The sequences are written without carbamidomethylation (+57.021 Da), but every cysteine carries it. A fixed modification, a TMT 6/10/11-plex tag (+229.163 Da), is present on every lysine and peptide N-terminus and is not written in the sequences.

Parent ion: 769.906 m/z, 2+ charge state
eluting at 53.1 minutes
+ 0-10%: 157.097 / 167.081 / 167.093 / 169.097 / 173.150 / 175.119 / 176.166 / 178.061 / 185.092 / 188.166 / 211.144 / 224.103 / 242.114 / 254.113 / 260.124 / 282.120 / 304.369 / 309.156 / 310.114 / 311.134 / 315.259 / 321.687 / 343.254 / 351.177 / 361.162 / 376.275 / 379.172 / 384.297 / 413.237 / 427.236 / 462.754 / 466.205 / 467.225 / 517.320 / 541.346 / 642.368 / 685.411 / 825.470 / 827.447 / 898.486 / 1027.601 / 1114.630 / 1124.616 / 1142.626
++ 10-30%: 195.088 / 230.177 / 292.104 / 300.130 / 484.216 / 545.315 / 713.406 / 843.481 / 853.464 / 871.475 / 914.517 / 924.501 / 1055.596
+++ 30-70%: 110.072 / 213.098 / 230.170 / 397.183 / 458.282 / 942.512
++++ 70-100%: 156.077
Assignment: LDSPAGTALSPSGH, probability 99%
Modifications: only the fixed ones
Molecular formula: C63[13C]4H108N17[15N]O23
Calculated monoisotopic mass: 1537.7939 Da
Intensity explained: 81%
Cleavages seen: 12 of 13
Organism: Homo sapiens
Peptide ends: one end was not made by the enzyme
Order taken from the database: G6-T7
Explained peaks: 110.072: imm. H | 156.077: y1 | 157.097: internal SP-CO | 167.081: internal SP-H2O | 169.097: internal PA | 185.092: internal SP | 195.088: y2-H2O | 213.098: y2 | 224.103: internal PSG-H2O | 230.170: tag ion | 242.114: internal PSG | 282.120: y3-H2O | 300.130: y3 | 315.259: a1 | 343.254: b1 | 379.172: y4-H2O | 397.183: y4 | 458.282: b2 | 466.205: y5-H2O | 484.216: y5 | 517.320: a3 | 545.315: b3 | 642.368: b4 | 685.411: a5 | 713.406: b5 | 843.481: a7 | 853.464: b7-H2O | 871.475: b7 | 914.517: a8 | 924.501: b8-H2O | 942.512: b8 | 1027.601: a9 | 1055.596: b9 | 1114.630: a10 | 1124.616: b10-H2O | 1142.626: b10

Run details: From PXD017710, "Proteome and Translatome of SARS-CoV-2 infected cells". The origin of the sample is Homo sapiens. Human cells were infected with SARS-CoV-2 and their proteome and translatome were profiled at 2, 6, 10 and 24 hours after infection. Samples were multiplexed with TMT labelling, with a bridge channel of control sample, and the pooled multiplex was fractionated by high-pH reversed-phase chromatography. Digested with trypsin. Instrument = Q Exactive HF; fragmentation = HCD.